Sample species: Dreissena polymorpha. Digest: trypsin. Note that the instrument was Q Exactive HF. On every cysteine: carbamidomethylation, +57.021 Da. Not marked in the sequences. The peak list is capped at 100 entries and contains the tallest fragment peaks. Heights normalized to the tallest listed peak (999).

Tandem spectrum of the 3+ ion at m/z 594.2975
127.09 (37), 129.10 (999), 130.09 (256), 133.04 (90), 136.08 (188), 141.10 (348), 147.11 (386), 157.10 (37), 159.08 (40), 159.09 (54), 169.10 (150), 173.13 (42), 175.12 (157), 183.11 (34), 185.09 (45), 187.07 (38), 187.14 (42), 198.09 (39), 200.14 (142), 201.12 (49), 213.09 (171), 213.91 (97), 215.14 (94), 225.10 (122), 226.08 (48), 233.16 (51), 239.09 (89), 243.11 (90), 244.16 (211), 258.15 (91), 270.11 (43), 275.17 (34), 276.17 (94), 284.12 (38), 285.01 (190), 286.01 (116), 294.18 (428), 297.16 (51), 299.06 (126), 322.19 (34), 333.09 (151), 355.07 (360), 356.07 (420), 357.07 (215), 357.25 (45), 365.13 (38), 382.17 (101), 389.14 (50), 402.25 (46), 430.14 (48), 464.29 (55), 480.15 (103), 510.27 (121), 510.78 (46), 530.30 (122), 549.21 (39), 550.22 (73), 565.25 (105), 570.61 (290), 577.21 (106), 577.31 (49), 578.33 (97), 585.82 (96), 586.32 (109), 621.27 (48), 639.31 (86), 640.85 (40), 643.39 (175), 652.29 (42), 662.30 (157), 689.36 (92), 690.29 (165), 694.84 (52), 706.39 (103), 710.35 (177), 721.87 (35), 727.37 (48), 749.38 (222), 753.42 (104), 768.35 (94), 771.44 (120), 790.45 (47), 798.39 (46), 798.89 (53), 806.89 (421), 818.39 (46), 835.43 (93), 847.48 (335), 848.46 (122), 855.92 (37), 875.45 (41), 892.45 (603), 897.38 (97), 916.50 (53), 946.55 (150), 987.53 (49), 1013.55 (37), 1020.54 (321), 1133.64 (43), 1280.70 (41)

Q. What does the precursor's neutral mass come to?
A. The calculation (m/z − 1.00728) × 3 returns 1779.871 Da.

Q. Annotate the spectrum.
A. y1 +K (147.11), y2 +F (294.18), y4 +GL (464.29), y5 +N (578.33), y6 +Q (706.39), y7 +E (835.43), y8 +G (892.45), y9 +K (1020.54), y9++ (510.78), y10 +L (1133.64), y11 +F (1280.70), y11++ (640.85), y13++ +GC (749.38), y14++ +N(+0.98) (806.89), y15+++ +P (570.61), b2 +AP (169.10), b3 +N(+0.98) (284.12), y1-H2O (129.10), y1-NH3 (130.09), y2-H2O (276.17), y6-NH3 (689.36), y7-NH3 (818.39), y14-NH3++ (798.39), a2 (141.10), int(PN(+0.98)G) (270.11), int(N(+0.98)GC) (333.09), int(PN(+0.98)GC) (430.14), int(N(+0.98)GCF) (480.15), int(PN(+0.98)GCF) (577.21), int(PN(+0.98)GCFL) (690.29), imm. C(cam) (133.04)

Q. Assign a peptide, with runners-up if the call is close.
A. APN(+0.98)GCFLKGEQNGLFK
Confidence in the match: confident, 99%